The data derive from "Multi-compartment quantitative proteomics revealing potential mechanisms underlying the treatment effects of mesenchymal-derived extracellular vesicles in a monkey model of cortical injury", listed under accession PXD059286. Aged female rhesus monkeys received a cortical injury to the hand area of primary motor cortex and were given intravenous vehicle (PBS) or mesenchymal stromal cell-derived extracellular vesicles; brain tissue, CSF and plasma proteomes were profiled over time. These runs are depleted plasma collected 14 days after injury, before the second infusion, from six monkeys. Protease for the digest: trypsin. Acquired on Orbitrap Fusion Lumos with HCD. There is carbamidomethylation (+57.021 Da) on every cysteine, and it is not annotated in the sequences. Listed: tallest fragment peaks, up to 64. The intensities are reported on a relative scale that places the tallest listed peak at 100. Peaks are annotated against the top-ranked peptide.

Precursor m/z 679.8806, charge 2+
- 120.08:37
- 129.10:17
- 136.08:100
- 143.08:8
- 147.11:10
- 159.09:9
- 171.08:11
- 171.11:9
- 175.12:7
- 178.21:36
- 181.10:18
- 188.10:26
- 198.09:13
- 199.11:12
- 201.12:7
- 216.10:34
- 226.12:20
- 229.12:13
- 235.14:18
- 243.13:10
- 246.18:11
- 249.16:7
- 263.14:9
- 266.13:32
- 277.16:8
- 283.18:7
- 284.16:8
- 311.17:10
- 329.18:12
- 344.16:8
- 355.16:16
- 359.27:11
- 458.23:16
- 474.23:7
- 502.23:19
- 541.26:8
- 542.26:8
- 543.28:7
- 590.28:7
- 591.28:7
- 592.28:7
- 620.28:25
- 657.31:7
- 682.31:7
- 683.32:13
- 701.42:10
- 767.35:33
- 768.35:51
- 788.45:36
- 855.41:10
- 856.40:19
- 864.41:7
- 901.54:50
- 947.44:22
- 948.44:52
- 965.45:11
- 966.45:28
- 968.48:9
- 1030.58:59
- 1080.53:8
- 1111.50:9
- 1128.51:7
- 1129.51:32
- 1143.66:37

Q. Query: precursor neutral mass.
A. Subtract 1.00728 from the m/z and multiply the result by 2: 1357.747 Da.

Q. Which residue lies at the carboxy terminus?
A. That is lysine (K).

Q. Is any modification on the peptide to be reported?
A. No, nothing to report.

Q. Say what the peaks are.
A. 1030.58 y9; 901.54 y8; 1143.66 y10; 788.45 y7; 216.10 b2; 188.10 a2; 129.10 y1-H2O; 458.23 b4; 198.09 b2-H2O; 329.18 b3; 246.18 y2; 359.27 y3; 147.11 y1; 311.17 b3-H2O; 701.42 y6

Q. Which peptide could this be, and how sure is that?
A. NTLELSNEVIVK
P(correct): 0.99

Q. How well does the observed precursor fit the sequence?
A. Calculated m/z: 679.8799; error: +1.0 ppm.

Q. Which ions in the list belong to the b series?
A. b2, b3 and b4.

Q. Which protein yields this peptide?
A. Apolipoprotein B-100 (APOB, F7CEU1), residues 2861 to 2872; the same sequence is also encoded elsewhere (other genes: 1).

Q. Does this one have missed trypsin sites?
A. No.